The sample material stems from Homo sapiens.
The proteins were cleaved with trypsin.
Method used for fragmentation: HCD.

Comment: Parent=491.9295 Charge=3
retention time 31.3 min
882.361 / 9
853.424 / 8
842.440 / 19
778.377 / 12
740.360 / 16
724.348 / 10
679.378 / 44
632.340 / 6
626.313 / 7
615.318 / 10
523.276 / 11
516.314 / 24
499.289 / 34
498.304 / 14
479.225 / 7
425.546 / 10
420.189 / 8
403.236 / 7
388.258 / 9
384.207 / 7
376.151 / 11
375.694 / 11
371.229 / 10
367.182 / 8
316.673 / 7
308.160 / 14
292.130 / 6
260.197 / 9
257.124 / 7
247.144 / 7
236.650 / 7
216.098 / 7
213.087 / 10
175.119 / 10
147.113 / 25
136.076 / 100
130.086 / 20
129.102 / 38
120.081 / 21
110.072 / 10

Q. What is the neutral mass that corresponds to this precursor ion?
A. Take the m/z, subtract 1.00728, multiply what remains by 3, and you get 1472.767 Da.

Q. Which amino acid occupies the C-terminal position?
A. Lysine (K)

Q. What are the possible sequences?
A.
  KKYPDYYQQIK (very high, 99%)

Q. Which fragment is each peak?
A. y1 at 147.11; y2 at 260.20; y3 at 388.26; y4 at 516.31; y5 at 679.38; y6 at 842.44; b2++ at 129.10; b5 at 632.34; b5++ at 316.67; y1-NH3 at 130.09; y3-NH3 at 371.23; y4-H2O at 498.30; y4-NH3 at 499.29; b3-NH3 at 403.24; b5-NH3 at 615.32; b5-NH3++ at 308.16; b6-NH3 at 778.38; internal PD at 213.09; internal QQ at 257.12; internal YQ at 292.13; internal YPD at 376.15; internal YQQ at 420.19; imm(Y) at 136.08

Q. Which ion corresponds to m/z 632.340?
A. The peak at m/z 632.340 is assigned to b5, which represents the first 5 residues (KKYPD), charge 1+.

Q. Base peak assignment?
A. The ion observed at m/z 136.076 is imm(Y). It represents the immonium ion of tyrosine.